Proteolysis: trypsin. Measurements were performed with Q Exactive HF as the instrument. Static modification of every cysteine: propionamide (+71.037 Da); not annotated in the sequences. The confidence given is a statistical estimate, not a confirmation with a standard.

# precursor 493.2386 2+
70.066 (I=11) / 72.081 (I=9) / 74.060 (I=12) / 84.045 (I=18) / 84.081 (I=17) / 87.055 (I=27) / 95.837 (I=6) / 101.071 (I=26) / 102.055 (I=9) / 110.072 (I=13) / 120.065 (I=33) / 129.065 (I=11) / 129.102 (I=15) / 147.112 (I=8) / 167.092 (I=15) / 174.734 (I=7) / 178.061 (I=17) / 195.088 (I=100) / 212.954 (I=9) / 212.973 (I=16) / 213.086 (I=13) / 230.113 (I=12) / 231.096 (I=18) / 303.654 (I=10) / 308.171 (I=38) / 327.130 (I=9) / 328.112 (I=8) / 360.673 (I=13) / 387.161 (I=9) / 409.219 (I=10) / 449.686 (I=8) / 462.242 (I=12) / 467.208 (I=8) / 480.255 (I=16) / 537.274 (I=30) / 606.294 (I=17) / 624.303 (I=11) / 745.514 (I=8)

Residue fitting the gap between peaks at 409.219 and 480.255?
Taking the difference yields 71.036, in agreement with alanine (A), residue mass 71.037.

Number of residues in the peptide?
Length: 10 residues.

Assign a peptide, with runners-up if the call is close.
GHITAGSNQT
Estimated confidence: secure

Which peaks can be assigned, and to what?
74.060 imm. T, 84.045 imm. Q-NH3, 87.055 imm. N, 101.071 imm. Q, 102.055 y1-H2O, 110.072 imm. H, 120.065 y1, 129.065 int(AG), 167.092 a2, 195.088 b2, 230.113 y2-H2O, 231.096 y2-NH3, 303.654 b7-H2O++, 308.171 b3, 360.673 b8-H2O++, 387.161 int(GSNQ), 409.219 b4, 462.242 b5-H2O, 480.255 b5, 537.274 b6, 606.294 b7-H2O, 624.303 b7

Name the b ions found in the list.
b2, b3, b4, b5, b6 and b7.

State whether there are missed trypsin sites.
No.

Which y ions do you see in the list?
y1.